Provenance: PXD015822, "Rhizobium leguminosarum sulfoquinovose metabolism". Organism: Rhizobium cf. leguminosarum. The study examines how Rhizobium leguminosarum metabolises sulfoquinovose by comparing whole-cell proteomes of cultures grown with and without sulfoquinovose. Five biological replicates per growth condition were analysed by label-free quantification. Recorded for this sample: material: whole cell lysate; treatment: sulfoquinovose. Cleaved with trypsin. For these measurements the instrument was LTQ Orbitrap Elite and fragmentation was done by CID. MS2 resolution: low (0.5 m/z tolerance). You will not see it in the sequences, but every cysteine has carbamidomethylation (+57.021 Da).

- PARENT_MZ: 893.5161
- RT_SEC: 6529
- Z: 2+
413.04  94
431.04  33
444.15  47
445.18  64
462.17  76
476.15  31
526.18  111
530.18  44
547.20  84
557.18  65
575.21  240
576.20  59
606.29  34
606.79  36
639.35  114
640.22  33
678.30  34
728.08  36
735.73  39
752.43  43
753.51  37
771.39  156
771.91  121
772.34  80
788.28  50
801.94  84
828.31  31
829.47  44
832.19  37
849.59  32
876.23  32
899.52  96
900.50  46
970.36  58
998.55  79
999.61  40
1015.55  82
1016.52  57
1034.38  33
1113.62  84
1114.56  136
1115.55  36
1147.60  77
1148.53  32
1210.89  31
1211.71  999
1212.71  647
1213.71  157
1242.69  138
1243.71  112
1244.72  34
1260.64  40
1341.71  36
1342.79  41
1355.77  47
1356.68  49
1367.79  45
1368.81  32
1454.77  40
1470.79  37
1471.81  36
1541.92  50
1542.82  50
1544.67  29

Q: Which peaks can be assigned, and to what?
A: y4 at 445.18; y8 at 829.47; y9 +W at 1015.55; y10 +V at 1114.56; y11 +P at 1211.71; y11^2 at 606.29; y13 +GV at 1367.79; y14 +S at 1454.77; b5 at 476.15; b6 +V at 575.21; b8 +PV at 771.39; b11 +WGT at 1115.55; b13 +LI at 1341.71; y9-NH3 at 998.55; b6-H2O at 557.18; a6 at 547.20; b6+i at 576.20; y9-NH3+i at 999.61; y9+i at 1016.52; y11+i at 1212.71; y13+i at 1368.81

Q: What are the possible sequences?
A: {"AFISGVPVWGTLIGLQK": "firm"}

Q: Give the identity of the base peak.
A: You are looking at y11 at m/z 1211.71, which corresponds to the last 11 residues (PVWGTLIGLQK), charge 1+.

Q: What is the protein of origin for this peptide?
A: Histidinol-phosphatase (A4A59_06835, A0A154IRY5, Rhizobium leguminosarum), residues 90 to 106; it is shared, with other genes numbering 8.